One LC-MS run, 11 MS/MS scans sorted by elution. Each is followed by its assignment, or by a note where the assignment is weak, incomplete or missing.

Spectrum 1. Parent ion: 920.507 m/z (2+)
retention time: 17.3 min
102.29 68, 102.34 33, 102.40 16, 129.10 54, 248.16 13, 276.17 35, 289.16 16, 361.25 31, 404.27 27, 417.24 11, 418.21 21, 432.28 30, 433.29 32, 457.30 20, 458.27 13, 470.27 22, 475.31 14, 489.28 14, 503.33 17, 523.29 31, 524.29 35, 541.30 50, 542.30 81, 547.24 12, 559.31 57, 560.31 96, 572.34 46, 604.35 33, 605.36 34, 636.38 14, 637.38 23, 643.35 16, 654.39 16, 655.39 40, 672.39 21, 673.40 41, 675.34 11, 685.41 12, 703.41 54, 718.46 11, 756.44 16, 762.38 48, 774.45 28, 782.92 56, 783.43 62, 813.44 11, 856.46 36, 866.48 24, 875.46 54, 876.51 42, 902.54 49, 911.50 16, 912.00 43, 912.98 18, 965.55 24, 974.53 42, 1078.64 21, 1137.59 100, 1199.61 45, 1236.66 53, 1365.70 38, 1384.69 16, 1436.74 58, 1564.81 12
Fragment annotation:
276.17,b2
289.16,y3
404.27,b3
418.21,y4
457.30,b4-H2O
475.31,b4
547.24,y5
604.35,b5
675.34,y6
685.41,b6-H2O
703.41,b6
762.38,y7
782.92,y14^2
783.43,y14^2 isotope
856.46,y15^2
866.48,b7
875.46,y8
911.50,precursor-H2O^2
912.00,precursor-NH3^2
965.55,b8
974.53,y9
1078.64,b9
1137.59,y10
1236.66,y11
1365.70,y12
1436.74,y13
Suggested sequence: KFKAEVYVLSKEEGGR
Posterior probability: 0.99

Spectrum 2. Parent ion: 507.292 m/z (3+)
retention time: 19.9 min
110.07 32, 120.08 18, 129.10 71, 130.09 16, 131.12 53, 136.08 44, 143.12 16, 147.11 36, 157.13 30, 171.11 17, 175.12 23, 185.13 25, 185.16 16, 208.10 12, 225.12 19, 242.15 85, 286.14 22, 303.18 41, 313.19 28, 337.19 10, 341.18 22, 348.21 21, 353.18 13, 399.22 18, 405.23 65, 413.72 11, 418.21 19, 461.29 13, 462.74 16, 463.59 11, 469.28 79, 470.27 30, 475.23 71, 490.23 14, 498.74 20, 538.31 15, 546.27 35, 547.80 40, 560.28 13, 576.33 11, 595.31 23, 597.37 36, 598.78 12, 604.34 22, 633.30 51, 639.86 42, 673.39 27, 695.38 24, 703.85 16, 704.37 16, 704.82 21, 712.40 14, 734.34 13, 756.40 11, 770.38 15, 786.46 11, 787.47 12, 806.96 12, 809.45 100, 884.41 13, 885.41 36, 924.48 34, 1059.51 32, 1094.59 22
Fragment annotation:
129.10,y1-H2O
130.09,y1-NH3
147.11,y1
225.12,b2-NH3
242.15,b2
286.14,int. GLD
313.19,b3
341.18,int. PDK
399.22,int. LGLD
405.23,y7^2
462.74,y8^2
469.28,y4
547.80,y10^2
597.37,y5
604.34,y11^2
639.86,y12^2
695.38,y6-NH3
712.40,y6
809.45,y7
924.48,y8
1094.59,y10
Suggested sequence: LQALGLDPDKPPQK
Posterior probability: 0.99
Likely co-fragmented peptide: IPLHPDLTSAGDAGR, 3+, precursor 507.27. Ions: y1 175.12, y3 303.18, y4 418.21, y5 475.23, y6 546.27, y7 633.30, b7 786.46, y11 1059.51

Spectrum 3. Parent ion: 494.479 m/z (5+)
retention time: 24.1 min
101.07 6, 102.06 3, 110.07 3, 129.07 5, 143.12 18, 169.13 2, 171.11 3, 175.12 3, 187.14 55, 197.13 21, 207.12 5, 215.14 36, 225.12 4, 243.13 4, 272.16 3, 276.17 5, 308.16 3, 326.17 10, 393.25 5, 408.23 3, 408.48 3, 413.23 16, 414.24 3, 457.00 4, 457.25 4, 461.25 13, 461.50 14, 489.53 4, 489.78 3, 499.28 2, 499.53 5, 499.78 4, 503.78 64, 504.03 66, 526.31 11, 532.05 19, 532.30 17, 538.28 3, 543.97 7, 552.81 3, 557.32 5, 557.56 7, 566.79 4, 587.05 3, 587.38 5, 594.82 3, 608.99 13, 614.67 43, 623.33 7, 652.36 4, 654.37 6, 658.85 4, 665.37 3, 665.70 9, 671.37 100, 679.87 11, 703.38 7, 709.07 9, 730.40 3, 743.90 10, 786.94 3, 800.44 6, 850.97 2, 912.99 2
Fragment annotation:
101.07,Imm-Q
102.06,a1
110.07,Imm-H
175.12,y1
207.12,y3^2
215.14,a2
225.12,b2-H2O
243.13,b2
272.16,int. TIG
276.17,y2
326.17,b3-H2O
413.23,y3
526.31,y4
543.97,y13^3
614.67,y15^3
652.36,y16^3
654.37,y5
671.37,y17^3
709.07,y18^3
730.40,b13^2
912.99,y15-NH3^2
Suggested sequence: EITIGIPDRHGRNEILQIHTR
Posterior probability: 0.99

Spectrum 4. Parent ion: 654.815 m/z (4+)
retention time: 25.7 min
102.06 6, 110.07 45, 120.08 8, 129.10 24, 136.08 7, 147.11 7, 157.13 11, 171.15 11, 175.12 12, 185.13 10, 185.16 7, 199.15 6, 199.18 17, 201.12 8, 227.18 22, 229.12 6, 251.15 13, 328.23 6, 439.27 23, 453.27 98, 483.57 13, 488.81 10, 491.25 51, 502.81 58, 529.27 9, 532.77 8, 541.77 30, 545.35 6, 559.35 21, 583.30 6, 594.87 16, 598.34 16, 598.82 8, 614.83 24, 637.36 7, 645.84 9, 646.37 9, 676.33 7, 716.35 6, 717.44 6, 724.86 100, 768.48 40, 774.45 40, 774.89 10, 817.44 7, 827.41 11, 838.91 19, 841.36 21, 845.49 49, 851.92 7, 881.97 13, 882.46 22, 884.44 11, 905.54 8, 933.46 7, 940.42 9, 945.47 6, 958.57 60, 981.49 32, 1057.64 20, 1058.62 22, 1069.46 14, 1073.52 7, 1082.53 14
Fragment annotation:
102.06,Imm-E
110.07,Imm-H
136.08,Imm-Y
175.12,y1
483.57,y12^3
583.30,y9^2
676.33,y11^2
716.35,y12-NH3^2
724.86,y12^2
838.91,y14^2
841.36,b8
940.42,b9
1069.46,b10
Suggested sequence: IEHDSMGAVEVPADRYWGAQTQR
Posterior probability: 0.90

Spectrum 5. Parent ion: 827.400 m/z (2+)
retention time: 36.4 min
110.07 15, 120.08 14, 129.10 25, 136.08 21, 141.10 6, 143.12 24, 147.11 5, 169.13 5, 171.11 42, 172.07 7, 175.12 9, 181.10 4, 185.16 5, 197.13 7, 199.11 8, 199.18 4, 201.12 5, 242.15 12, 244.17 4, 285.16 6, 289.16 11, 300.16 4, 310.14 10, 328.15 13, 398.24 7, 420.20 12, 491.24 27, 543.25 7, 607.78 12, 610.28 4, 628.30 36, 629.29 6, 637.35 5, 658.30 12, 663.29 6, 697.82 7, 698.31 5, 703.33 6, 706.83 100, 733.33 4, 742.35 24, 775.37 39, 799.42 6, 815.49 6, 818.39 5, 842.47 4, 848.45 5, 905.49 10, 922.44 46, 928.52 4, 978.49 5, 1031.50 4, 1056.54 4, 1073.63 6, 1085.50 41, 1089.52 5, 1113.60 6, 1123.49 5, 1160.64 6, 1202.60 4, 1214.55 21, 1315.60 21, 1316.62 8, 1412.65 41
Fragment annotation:
110.07,Imm-H
120.08,Imm-F
136.08,Imm-Y
143.12,a2
171.11,b2
175.12,y1
181.10,int. PT-H2O
199.11,int. PT
242.15,b3
289.16,y3
310.14,int. PTE-H2O
328.15,int. PTE
420.20,y4
491.24,y5
543.25,y9^2
607.78,y10^2
628.30,y6
658.30,y11^2
697.82,y12-H2O^2
698.31,y12-NH3^2
706.83,y12^2
742.35,y13^2
775.37,y7
818.39,precursor-H2O^2
922.44,y8
1085.50,y9
1214.55,y10
1315.60,y11
1412.65,y12
Suggested sequence: GLAPTEYFFHAMGGR
Posterior probability: 0.99

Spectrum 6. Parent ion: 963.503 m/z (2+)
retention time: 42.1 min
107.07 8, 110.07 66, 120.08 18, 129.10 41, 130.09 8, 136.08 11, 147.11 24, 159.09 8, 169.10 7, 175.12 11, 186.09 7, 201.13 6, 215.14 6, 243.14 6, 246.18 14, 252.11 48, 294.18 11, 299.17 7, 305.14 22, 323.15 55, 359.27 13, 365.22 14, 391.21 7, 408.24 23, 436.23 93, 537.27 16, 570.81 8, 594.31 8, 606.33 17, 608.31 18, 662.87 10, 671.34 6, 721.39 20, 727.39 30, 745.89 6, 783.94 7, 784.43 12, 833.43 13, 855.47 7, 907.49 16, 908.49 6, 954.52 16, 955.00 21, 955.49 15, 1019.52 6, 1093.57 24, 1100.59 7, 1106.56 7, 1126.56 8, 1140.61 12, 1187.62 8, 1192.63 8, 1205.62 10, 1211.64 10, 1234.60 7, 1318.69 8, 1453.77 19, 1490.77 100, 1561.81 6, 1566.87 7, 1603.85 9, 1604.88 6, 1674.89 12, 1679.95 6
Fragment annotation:
110.07,Imm-H
120.08,Imm-F
129.10,y1-H2O
130.09,y1-NH3
147.11,y1
159.09,Imm-W
186.09,int. NA
252.11,b2
294.18,y2
299.17,int. NAL
305.14,b3-H2O
323.15,b3
365.22,y3
408.24,a4
436.23,b4
537.27,y5
594.31,b11-H2O^2
608.31,y6
721.39,y7
745.89,y14^2
833.43,b8
907.49,y9
955.00,precursor-NH3^2
1019.52,b9
1093.57,y10
1187.62,b11-H2O
1192.63,y11
1205.62,b11
1318.69,b12
1490.77,y14
1603.85,y15
1674.89,y16
Suggested sequence: HNALPNSVWSVLAGDAFK
Posterior probability: 0.99

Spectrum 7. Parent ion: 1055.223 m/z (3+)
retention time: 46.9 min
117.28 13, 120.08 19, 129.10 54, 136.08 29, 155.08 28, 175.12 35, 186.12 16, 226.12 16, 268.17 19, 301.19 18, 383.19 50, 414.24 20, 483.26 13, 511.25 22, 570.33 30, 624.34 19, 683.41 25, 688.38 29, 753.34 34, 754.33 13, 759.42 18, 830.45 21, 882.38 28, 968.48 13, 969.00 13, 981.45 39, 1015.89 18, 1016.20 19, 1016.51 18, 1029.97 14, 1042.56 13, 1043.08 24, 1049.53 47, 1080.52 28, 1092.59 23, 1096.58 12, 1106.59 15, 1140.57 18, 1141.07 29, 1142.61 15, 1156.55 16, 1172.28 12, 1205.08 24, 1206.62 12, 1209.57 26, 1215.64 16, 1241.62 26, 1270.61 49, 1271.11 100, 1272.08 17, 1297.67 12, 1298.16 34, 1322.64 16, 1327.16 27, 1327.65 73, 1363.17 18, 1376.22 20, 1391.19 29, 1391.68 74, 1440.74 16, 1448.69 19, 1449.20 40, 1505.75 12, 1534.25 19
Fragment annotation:
120.08,Imm-F
129.10,a2
175.12,y1
268.17,b3-NH3
414.24,b4
570.33,b6
683.41,b7
753.34,y6
882.38,y7
981.45,y8
1042.56,b20^2
1049.53,precursor-NH3^3
1080.52,y9
1141.07,y20^2
1209.57,y10
1297.67,y23^2
1298.16,y23^2 isotope
1322.64,y11
Suggested sequence: VGKEGVITVEEAKGLETTLEVVEGMQFDR
Posterior probability: 0.90

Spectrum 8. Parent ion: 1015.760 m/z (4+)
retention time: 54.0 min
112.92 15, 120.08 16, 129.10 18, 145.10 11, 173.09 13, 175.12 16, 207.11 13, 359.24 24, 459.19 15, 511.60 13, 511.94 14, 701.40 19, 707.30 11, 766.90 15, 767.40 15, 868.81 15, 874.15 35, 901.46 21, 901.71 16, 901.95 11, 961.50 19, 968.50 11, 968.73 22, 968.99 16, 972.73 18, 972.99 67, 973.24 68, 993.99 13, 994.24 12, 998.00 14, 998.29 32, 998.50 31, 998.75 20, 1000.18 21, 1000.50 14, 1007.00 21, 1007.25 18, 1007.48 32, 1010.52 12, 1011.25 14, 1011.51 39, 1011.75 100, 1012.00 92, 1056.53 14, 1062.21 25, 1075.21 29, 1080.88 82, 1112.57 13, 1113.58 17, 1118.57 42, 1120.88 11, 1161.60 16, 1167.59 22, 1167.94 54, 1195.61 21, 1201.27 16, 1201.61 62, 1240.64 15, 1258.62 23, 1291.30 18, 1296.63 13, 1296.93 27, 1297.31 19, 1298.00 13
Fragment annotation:
120.08,Imm-F
145.10,a2
173.09,b2
175.12,y1
359.24,y3
459.19,b5
511.60,y13^3
511.94,y13^3 isotope
701.40,y7
707.30,b7
766.90,y13^2
767.40,y13^2 isotope
874.15,y22^3
961.50,y24^3
972.73,y34^4
972.99,y34^4 isotope
973.24,y34^4 2nd isotope
998.00,y35^4
1011.25,precursor-H2O^4
1011.51,precursor-NH3^4
1011.75,precursor-NH3^4 isotope
1012.00,y17^2
1080.88,y28^3
1118.57,y29^3
1167.59,y30^3
1201.27,y31^3
1258.62,y33^3
1296.63,y34^3
Suggested sequence: ATNGDTFLGGEDFDQRIISYLVDEFRRENGGIDLAR
Posterior probability: 0.90

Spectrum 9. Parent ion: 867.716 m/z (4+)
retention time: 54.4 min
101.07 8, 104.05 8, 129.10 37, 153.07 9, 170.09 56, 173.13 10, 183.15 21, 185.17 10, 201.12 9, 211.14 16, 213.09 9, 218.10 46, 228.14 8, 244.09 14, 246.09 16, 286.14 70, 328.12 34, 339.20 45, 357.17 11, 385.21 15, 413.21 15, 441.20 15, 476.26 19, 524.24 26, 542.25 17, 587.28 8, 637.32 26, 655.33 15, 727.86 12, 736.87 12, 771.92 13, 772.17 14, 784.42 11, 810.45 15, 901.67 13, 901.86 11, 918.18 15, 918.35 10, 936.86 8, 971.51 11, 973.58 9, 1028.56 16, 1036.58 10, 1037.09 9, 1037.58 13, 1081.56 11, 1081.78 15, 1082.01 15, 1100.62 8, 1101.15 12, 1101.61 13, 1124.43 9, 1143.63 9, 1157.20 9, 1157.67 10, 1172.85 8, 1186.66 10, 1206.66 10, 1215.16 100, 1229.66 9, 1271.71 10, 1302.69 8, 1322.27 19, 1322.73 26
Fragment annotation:
104.05,Imm-M
286.14,b3
328.12,int. PDD
385.21,b4
441.20,int. PDDI
476.26,y4
542.25,int. PDDIT
655.33,int. PDDITI
810.45,y22^3
1028.56,y28^3
1206.66,y22-NH3^2
1215.16,y22^2
1271.71,y23^2
Suggested sequence: GDLVPDDITIPMVLETLKSKGANGWLLDGFPR
Posterior probability: 0.60

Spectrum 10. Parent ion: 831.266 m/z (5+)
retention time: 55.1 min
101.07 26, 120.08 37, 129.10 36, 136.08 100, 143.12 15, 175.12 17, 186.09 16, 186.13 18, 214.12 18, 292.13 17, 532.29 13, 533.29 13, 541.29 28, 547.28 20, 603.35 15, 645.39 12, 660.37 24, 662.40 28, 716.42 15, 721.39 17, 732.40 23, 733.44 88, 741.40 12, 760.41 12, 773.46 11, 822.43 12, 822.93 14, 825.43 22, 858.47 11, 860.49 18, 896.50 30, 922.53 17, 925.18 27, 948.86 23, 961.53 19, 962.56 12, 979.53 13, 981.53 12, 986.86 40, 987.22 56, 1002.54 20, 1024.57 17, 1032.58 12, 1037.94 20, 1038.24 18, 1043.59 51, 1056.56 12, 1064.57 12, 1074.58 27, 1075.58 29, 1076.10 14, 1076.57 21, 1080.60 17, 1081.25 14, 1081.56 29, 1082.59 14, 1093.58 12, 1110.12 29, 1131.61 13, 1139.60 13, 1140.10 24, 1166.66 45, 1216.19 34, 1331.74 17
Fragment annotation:
101.07,a1
120.08,Imm-F
136.08,Imm-Y
175.12,y1
186.09,int. QG
186.13,int. KG
292.13,int. YQ
532.29,b5-NH3
541.29,b10^2
603.35,y5
645.39,b6-NH3
662.40,b6
716.42,b7-NH3
721.39,y14-H2O^2
732.40,y6
733.44,b7
822.93,y16^2
858.47,y17^2
896.50,b8
922.53,y18^2
925.18,y26^3
948.86,y27^3
986.86,y28^3
1024.57,b9
1043.59,y30^3
1056.56,y10-H2O
1064.57,b10-NH3
1074.58,y10
1075.58,y10 isotope
1081.56,b10
1110.12,y21^2
1166.66,y22^2
1216.19,y23^2
1331.74,y13
Suggested sequence: QHLLGLAYQGLNADNLVIDFIKANAKGTVGSVVETVIDR
Posterior probability: 0.90

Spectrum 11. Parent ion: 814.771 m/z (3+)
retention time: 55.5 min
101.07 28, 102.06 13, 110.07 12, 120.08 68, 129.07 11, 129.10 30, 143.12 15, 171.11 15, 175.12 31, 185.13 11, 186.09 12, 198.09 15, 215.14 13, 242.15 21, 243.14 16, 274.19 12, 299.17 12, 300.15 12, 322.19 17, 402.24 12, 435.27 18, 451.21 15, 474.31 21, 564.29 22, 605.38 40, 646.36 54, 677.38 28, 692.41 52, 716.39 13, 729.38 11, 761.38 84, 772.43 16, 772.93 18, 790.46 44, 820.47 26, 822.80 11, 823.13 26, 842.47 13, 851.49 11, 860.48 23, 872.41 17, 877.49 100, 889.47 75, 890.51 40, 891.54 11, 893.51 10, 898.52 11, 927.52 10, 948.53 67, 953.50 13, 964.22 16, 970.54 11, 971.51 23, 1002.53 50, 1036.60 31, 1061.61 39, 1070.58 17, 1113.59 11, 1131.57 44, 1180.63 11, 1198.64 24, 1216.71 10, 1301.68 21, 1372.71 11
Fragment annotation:
101.07,a2
102.06,Imm-E
129.07,b2
175.12,y1
198.09,b3-H2O
242.15,int. AGI
274.19,y2
474.31,y4
646.36,y6
729.38,b8
761.38,y7
842.47,b9
872.41,y8-NH3
953.50,b10-H2O
971.51,b10
1002.53,y9
1070.58,b11
1131.57,y10
1180.63,b13-H2O
1198.64,b13
1301.68,y12
1372.71,y13
Suggested sequence: AGSTIGELLEVAGIELQDGDTVVR
Posterior probability: 0.99

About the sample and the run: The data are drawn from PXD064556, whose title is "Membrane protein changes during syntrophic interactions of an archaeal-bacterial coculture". Species in the dataset: Nitratidesulfovibrio vulgaris str. Hildenborough and Methanococcus maripaludis S2. The sample: material: whole cells; medium: CCMA medium, anaerobic, 37 °C; time: stationary phase. For digestion, trypsin was used. Fragment spectra were generated by HCD and measured on Orbitrap Exploris 480.